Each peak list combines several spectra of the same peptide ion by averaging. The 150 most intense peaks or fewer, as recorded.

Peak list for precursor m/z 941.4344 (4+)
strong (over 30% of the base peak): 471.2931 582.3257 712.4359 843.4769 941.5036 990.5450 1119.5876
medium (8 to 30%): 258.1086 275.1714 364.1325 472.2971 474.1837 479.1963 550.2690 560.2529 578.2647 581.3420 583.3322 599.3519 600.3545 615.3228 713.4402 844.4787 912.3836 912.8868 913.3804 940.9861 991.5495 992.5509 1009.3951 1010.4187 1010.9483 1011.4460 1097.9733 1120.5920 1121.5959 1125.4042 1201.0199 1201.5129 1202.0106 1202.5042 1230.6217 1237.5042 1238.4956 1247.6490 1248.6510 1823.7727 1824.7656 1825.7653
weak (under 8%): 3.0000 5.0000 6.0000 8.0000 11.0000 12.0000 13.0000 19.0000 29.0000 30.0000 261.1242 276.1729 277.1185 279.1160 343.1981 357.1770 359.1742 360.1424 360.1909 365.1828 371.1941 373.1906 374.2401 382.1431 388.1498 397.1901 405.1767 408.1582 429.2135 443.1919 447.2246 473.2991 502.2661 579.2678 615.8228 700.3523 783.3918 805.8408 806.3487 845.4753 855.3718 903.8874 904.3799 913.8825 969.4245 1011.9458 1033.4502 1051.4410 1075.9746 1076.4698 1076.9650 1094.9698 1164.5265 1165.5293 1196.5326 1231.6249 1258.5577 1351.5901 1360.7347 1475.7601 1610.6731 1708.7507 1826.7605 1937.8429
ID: YSMPVPMMNIIN[+0.9840]GGEHADN[+0.9840]N[+0.9840]VDIQEFMIQPVGAK - strong, 95%
Elemental formula: C163H252N40O54S4 | Calculated monoisotopic mass: 3761.7085 Da | Bonds covered: 16 of 33 | Protein match: Enolase (eno, P0A6P9) | Protein positions: 144-177 | Order taken from the database: Y1-M3, P6-N9, I11-V21, G32-K34
Annotation: 471.2931 is y5; 990.5450 is y9; 712.4359 is y7; 843.4769 is y8; 1119.5876 is y10; 582.3257 is y6-NH3; 991.5495 is y9 13C; 599.3519 is y6; 275.1714 is y3; 1120.5920 is y10 13C; 472.2971 is y5 13C; 258.1086 is int QE; 844.4787 is y8 13C; 713.4402 is y7 13C; 1247.6490 is y11; 578.2647 is b5; 364.1325 is b3-H2O; 1248.6510 is y11 13C; 474.1837 is int PMMN; 560.2529 is b5-H2O; 1230.6217 is y11-NH3; 615.3228 is y11-H2O 2+; 992.5509 is y9 13C2; 550.2690 is a5; 479.1963 is b4; 583.3322 is y6-NH3 13C; 1121.5959 is y10 13C2; 600.3545 is y6 13C; 700.3523 is int PMMNII; 1231.6249 is y11-NH3 13C; 845.4753 is y8 13C2; 1164.5265 is b10; 1051.4410 is b9; 1475.7601 is y13; 615.8228 is y11-H2O 2+ 13C; 371.1941 is int IQE; 405.1767 is int QEF; 1165.5293 is b10 13C; 579.2678 is b5 13C; 357.1770 is int DIQ; 360.1424 is int PMM; 276.1729 is y3 13C; 1360.7347 is y12; 279.1160 is int FM; 382.1431 is b3; 374.2401 is y4; 277.1185 is int EF; 373.1906 is int MIQ; 473.2991 is y5 13C2; 359.1742 is int MNI; 408.1582 is int EFM

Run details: The sample under study is from Escherichia coli. Method used for fragmentation: HCD.